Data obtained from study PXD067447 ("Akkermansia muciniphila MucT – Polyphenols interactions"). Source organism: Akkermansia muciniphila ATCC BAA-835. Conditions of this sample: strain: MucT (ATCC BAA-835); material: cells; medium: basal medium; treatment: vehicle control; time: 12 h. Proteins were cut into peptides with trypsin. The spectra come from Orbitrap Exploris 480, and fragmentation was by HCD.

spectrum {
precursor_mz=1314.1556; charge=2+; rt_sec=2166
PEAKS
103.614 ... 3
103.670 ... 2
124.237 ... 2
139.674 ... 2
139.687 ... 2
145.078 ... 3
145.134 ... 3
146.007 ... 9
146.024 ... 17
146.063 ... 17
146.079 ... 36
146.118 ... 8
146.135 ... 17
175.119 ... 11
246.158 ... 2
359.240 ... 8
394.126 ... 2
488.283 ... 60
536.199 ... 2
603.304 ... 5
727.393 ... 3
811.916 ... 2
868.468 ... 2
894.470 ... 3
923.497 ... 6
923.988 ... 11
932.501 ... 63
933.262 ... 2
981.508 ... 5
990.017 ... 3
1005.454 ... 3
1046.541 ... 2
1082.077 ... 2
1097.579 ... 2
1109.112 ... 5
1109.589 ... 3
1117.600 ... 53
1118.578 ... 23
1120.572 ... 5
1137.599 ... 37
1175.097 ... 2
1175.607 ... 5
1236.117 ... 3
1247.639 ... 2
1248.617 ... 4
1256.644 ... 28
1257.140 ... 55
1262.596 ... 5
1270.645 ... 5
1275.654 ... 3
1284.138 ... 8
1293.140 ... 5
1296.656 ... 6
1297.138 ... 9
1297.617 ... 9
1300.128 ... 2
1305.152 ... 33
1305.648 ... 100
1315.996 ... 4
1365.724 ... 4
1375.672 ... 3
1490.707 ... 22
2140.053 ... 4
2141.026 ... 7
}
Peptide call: DYDAALDQLKELDSRYKDEIAR
Confidence: 0.99
Elemental formula: C113H179N31O41
Calculated mass: 2626.2875 Da
Precursor mass error: +3.5 ppm
Bond coverage: 18 of 21
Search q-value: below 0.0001
Protein's organism: Akkermansia muciniphila
Precursor neutral mass: 2626.297 Da
Residues the ladder does not order: K10-E11, S14-R15, Y16-K17
Interpreted peaks:
y1+	175.119
y2+	246.158
y3+	359.240
b3+	394.126
y4+	488.283
b5+	536.199
y5+	603.304
y13++	811.916
y14++	868.468
y7+	894.470
y15-H2O++	923.497
y15-NH3++	923.988
y15++	932.501
y16-NH3++	981.508
y16++	990.017
b9+	1005.454
y17++	1046.541
y18++	1082.077
y19++	1117.600
y9-NH3+	1120.572
y9+	1137.599
y20++	1175.097
y20++ isotope	1175.607
y21-H2O++	1247.639
y21++	1256.644
y21++ isotope	1257.140
b11+	1262.596
prec-H2O++	1305.152
prec-NH3++	1305.648
y11+	1365.724
b12+	1375.672
b13+	1490.707
b18+	2140.053